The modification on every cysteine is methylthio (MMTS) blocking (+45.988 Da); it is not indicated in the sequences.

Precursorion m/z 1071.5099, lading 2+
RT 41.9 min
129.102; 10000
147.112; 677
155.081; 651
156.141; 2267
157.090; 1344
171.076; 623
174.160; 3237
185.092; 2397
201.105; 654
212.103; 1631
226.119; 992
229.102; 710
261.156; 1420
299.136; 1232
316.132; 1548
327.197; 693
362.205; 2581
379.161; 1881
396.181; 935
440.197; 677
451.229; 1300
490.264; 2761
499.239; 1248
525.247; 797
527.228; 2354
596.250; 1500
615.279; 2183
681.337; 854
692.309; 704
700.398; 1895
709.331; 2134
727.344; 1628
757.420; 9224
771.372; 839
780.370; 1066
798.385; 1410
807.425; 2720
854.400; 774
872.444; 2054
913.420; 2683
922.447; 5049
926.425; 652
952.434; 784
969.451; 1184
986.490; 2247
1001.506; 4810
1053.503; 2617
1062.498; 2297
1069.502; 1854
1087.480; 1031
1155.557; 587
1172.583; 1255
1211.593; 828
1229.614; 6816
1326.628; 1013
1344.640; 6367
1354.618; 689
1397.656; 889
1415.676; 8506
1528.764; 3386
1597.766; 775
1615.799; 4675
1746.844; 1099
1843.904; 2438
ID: SPNPMSLADGVSNDGPIQTNK
Match confidence: near certain
Modifications: none
Error: -0.3 ppm
Cleavages seen: 18 of 20
Organism: Saccharomyces cerevisiae
Order not fixed by the main ion series: S1-P2, P16-I17
Explained peaks:
ion	m/z
y1	147.112
y2	261.156
y3	362.205
y4	490.264
y6	700.398
y7	757.420
y8	872.444
y9	986.490
y11	1172.583
y12	1229.614
y13	1344.640
y14	1415.676
y15	1528.764
y16	1615.799
y17	1746.844
y18	1843.904
y18²⁺	922.447
b2	185.092
b3	299.136
b5	527.228
b7	727.344
b8	798.385
b9	913.420
b11	1069.502
y1-H2O	129.102
y11-NH3	1155.557
y12-H2O	1211.593
y13-H2O	1326.628
y14-H2O	1397.656
y16-H2O	1597.766
b4-NH3	379.161
b6-H2O	596.250
b7-H2O	709.331
b8-H2O	780.370
precursor-H2O²⁺	1062.498
internal-GP	155.081
internal-PM-CO	201.105
internal-PN	212.103
internal-PM	229.102
internal-PMS	316.132
internal-PNPM	440.197
internal-PMSLAD	615.279

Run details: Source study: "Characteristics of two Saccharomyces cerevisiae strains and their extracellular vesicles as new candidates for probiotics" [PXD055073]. The analysed material came from Saccharomyces cerevisiae. Experimental condition: material: extracellular vesicles. The protease here was trypsin. The instrument used was Q Exactive.